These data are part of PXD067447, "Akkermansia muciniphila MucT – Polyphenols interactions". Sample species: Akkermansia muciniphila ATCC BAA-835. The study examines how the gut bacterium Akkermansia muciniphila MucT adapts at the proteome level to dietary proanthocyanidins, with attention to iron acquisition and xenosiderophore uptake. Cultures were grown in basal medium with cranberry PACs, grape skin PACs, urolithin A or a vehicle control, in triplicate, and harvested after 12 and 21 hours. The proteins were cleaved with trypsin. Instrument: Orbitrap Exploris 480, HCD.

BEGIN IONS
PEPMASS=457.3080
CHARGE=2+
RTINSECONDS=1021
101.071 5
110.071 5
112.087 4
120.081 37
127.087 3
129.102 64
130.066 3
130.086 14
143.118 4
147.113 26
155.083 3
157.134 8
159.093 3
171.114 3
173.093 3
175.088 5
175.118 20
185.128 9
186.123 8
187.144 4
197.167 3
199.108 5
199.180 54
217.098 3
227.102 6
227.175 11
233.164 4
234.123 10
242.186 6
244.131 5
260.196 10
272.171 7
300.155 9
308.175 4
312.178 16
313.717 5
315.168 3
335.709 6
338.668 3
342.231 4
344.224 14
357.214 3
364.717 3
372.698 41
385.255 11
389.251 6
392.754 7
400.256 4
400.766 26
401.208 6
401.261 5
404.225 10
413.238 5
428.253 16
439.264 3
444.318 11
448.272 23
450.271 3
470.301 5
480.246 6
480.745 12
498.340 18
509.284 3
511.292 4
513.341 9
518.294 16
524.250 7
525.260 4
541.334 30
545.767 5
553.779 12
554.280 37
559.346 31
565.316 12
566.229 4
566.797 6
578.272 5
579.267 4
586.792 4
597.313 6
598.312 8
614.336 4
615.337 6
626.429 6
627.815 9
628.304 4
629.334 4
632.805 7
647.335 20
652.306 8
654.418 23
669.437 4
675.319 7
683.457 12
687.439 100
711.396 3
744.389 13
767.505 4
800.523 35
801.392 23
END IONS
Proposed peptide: LLKDAIIK
Match confidence: 99%
PTMs: none
Chemical formula: C43H80N10O11
Share of listed intensity explained: 45%
Bonds covered: 7 of 7
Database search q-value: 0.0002
Protein match: Thioredoxin domain-containing protein (Amuc_1635, B2UM11)
Species: Akkermansia muciniphila
Identified fragments: 129.102 is y1-H2O | 130.086 is y1-NH3 | 147.113 is y1 | 199.180 is a2 | 227.175 is b2 | 242.186 is y2-H2O | 260.196 is y2 | 300.155 is int(DAI) | 315.168 is int(KDA) | 335.709 is y6-NH3++ | 344.224 is y6++ | 357.214 is int(LKD) | 400.766 is y7++ | 413.238 is int(DAII) | 428.253 is int(LKDA) | 444.318 is y4 | 470.301 is b4 | 513.341 is a5 | 541.334 is b5 | 559.346 is y5 | 654.418 is b6 | 687.439 is y6 | 767.505 is b7 | 800.523 is y7
Probable co-eluting peptide: LGPEEITR, 2+, precursor 457.75. Ions: 171.114 is b2 | 175.118 is y1 | 389.251 is y3 | 518.294 is y4 | 647.335 is y5 | 744.389 is y6